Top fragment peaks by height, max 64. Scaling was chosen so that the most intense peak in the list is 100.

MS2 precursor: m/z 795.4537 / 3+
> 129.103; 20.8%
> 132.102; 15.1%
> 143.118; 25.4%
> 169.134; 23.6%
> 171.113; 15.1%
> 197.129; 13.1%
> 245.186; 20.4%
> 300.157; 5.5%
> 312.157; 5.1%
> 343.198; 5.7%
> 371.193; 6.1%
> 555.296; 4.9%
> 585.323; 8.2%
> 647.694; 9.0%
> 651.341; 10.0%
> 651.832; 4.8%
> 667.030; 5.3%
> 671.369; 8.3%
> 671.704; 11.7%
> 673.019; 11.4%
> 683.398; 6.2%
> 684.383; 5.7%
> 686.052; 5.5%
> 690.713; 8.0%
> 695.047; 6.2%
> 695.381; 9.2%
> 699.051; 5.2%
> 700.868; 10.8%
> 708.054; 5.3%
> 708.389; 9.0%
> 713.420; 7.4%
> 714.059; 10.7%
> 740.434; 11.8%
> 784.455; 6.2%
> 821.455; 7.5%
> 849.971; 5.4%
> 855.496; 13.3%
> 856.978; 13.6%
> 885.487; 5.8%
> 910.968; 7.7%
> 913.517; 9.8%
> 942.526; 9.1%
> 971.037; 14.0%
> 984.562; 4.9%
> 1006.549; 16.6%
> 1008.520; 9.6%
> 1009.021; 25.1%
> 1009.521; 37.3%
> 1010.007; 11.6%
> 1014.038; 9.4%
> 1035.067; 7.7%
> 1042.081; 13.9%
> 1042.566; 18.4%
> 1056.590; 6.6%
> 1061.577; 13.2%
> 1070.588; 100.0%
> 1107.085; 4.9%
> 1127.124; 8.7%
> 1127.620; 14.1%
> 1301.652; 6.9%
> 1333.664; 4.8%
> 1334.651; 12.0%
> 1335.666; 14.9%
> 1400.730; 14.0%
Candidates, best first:
1) KVDLEKAASTEEVKLALDAAGLL [confident, 99%]
Mods: none; Calculated monoisotopic mass: 2383.3210 Da; Bond coverage: 15 of 22; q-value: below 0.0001; Source protein: Large ribosomal subunit protein eL14 (rpl14e, Q6LZK2); Residues: 55-77; Protein's organism: Methanococcus maripaludis
Interpreted peaks: 1070.588 b21(2+), 143.118 internal GL-CO, 245.186 y2, 1006.549 b19(2+), 171.113 internal GL, 132.102 y1, 1127.620 b22(2+) isotope, 971.037 b18(2+), 1400.730 b13, 856.978 b16(2+), 855.496 b8, 1061.577 b21-H2O(2+), 700.868 b13(2+), 651.341 b12(2+), 913.517 b17(2+), 942.526 b9, 1127.124 b22(2+), 585.323 b5, 821.455 b15(2+), 713.420 b6, 1301.652 b12, 784.455 b7, 371.193 internal ALDA, 343.198 b3, 300.157 internal ALD

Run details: Species listed for the study: Nitratidesulfovibrio vulgaris str. Hildenborough and Methanococcus maripaludis S2. The sample: treatment: monoculture; material: whole cells; medium: CCMA medium, anaerobic, 37 °C; time: stationary phase. The proteins were cleaved with trypsin. Mass spectrometer Orbitrap Exploris 480, fragmentation HCD.